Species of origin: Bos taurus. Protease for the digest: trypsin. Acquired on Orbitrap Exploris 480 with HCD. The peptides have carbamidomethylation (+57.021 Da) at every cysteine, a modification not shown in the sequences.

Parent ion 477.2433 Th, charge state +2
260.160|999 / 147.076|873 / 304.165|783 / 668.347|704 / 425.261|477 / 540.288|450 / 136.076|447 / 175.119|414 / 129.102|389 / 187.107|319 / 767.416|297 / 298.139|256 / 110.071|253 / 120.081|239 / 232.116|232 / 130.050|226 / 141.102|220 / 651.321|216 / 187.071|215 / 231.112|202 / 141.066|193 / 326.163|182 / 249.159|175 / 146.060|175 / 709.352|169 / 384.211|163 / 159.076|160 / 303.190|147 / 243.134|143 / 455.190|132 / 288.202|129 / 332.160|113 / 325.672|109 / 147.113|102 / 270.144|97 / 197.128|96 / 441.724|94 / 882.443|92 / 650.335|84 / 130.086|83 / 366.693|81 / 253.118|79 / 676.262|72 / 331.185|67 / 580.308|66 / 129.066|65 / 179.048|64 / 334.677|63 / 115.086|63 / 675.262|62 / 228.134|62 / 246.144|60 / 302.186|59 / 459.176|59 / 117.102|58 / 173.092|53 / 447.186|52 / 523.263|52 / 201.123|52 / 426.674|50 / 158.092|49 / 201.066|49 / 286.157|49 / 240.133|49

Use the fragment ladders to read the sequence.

The precursor, m/z 477.2433 with charge state 2+, has neutral mass 952.472 Da.

The y ions, taken from the C-terminus, build up from water plus a proton (19.018):
y1 175.119: +156.101 = R
y2 288.202: +113.083 = L/I
y3 425.261: +137.059 = H
y4 540.288: +115.027 = D
y5 668.347: +128.059 = Q
y6 767.416: +99.069 = V
y7 882.443: +115.027 = D
From the last y ion to the intact peptide (MH+): 71.04 = A

The match is ADVQDHLR (calculated mass 952.473 Da). The masses do not tell L from I, so that choice is not read from the ladders.

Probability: 0.99
Interpreted peaks: {"y5": 668.347, "y3": 425.261, "y4": 540.288, "y1": 175.119, "y6": 767.416, "imm. H": 110.071, "y5-NH3": 651.321, "b2": 187.071, "y5-NH3²⁺": 326.163, "y6²⁺": 384.211, "a2": 159.076, "y2": 288.202, "y5-H2O²⁺": 325.672, "y7²⁺": 441.724, "y7": 882.443, "y5-H2O": 650.335, "y5²⁺": 334.677, "y4-NH3": 523.263, "y1-NH3": 158.092}